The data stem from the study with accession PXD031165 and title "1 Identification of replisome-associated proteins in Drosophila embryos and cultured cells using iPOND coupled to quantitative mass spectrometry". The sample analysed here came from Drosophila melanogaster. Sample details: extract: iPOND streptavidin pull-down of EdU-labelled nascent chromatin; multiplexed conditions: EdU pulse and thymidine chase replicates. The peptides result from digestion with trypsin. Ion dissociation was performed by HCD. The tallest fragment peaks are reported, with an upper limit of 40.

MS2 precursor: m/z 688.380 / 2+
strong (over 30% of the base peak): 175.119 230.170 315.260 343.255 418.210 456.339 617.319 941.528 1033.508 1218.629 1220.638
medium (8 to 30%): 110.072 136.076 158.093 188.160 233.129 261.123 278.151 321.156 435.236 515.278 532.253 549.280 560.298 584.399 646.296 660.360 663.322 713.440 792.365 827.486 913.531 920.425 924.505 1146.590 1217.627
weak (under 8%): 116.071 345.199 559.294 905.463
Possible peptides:
* (+229.16)-LIQENNPYR, 99%
Modifications: a TMT 6/10/11-plex tag on the N-terminus; Elemental formula: C58[13C]4H99N16[15N]O18; Theoretical neutral mass: 1374.7459 Da; Backbone bonds with an ion: 7 of 8; Protein: Karst, isoform E (kst, A8JNJ6); Neutral mass: 1374.745 Da
Labelled peaks:
* 175.119 = y1
* 435.236 = y3
* 549.280 = y4
* 663.322 = y5
* 792.365 = y6
* 920.425 = y7
* 1033.508 = y8
* 343.255 = b1
* 456.339 = b2
* 584.399 = b3
* 713.440 = b4
* 827.486 = b5
* 941.528 = b6
* 158.093 = y1-NH3
* 321.156 = y2-NH3
* 418.210 = y3-NH3
* 532.253 = y4-NH3
* 646.296 = y5-NH3
* 924.505 = b6-NH3
* 315.260 = a1
* 913.531 = a6
* 233.129 = internal PY-CO
* 261.123 = internal PY
* 136.076 = imm. Y
* 230.170 = cleaved tag